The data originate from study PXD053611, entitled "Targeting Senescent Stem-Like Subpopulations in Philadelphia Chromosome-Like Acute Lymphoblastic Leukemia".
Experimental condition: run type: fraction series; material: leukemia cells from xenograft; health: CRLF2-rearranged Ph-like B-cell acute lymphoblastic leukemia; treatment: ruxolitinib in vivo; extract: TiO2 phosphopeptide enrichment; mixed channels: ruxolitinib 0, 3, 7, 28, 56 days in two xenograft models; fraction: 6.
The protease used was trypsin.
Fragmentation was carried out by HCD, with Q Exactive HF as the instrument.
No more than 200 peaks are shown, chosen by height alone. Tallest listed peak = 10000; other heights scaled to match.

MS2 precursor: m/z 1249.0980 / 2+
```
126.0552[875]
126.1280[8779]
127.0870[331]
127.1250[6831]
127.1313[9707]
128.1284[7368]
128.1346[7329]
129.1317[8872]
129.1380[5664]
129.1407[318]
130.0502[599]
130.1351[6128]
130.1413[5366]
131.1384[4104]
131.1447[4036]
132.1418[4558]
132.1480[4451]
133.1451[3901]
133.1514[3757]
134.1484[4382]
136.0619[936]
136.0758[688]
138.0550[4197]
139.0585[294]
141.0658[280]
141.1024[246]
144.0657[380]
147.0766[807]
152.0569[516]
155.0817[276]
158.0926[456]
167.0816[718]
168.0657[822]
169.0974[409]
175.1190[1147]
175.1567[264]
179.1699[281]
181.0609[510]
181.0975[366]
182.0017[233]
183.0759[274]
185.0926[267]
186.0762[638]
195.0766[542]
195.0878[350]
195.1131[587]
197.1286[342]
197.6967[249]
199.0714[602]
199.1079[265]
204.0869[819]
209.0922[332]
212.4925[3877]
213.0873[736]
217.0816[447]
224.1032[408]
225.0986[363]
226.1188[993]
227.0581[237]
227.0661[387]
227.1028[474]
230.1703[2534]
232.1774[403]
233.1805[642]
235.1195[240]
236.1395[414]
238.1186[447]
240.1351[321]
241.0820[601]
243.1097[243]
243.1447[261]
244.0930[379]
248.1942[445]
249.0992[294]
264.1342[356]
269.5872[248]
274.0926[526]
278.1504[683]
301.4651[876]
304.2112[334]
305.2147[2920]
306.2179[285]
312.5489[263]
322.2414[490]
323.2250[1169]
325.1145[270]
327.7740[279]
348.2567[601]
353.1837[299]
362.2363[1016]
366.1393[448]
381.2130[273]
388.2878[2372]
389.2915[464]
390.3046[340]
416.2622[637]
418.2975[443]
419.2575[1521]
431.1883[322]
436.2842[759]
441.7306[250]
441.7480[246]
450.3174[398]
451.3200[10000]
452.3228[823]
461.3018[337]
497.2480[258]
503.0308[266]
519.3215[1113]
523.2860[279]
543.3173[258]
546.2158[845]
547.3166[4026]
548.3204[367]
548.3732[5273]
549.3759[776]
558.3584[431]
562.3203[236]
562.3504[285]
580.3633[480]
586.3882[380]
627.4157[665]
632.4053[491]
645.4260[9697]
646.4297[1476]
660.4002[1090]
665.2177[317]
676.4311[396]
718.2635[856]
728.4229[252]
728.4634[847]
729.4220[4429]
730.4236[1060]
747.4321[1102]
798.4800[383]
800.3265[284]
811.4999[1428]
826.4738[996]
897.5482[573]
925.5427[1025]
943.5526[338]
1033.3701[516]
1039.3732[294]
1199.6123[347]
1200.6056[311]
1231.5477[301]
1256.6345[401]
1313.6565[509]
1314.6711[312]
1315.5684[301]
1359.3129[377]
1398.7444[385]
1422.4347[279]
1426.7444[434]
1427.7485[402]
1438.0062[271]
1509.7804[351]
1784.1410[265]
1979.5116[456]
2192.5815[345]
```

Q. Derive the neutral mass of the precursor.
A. That works out to 2496.181 Da: (m/z − 1.00728) × 2.

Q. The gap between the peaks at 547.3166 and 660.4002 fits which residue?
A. gap=113.0836; residue=leucine or isoleucine (L/I); residue mass=113.0841

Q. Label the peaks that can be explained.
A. 451.3200 y1+ | 548.3732 y2+ | 645.4260 y3+ | 362.2363 b1+ | 419.2575 b2+ | 547.3166 b3+ | 660.4002 b4+ | 627.4157 y3-H2O+ | 728.4634 y4-H3PO4+ | 729.4220 b5-H3PO4+ | 826.4738 b6-H3PO4+ | 925.5427 b7-H3PO4+ | 1199.6123 b9-H3PO4+ | 1256.6345 b10-H3PO4+ | 1313.6565 b11-H3PO4+ | 1426.7444 b12-H3PO4+ | 519.3215 a3+ | 632.4053 a4+ | 195.1131 int(PP) | 197.1286 int(PV) | 305.2147 intact tag | 126.1280 reporter ion | 127.1250 reporter ion | 127.1313 reporter ion | 128.1284 reporter ion | 128.1346 reporter ion | 129.1317 reporter ion | 129.1380 reporter ion | 129.1407 reporter ion | 130.1351 reporter ion | 130.1413 reporter ion | 131.1384 reporter ion | 131.1447 reporter ion | 132.1418 reporter ion | 132.1480 reporter ion | 133.1451 reporter ion | 133.1514 reporter ion | 134.1484 reporter ion | 306.2179 intact tag isotope | 452.3228 y1+ isotope | 548.3204 b3+ isotope | 549.3759 y2+ isotope | 646.4297 y3+ isotope | 730.4236 b5-H3PO4+ isotope | 1200.6056 b9-H3PO4+ isotope | 1314.6711 b11-H3PO4+ isotope | 1427.7485 b12-H3PO4+ isotope

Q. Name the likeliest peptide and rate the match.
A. (+304.21)-GGQLS(+79.97)PVC(+57.02)NGGIM(+15.99)T(+79.97)PPK(+304.21) [near certain]

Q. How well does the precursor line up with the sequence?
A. Calc. m/z 1249.0975, error +0.4 ppm.

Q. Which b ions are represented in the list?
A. b1, b2, b3 and b4.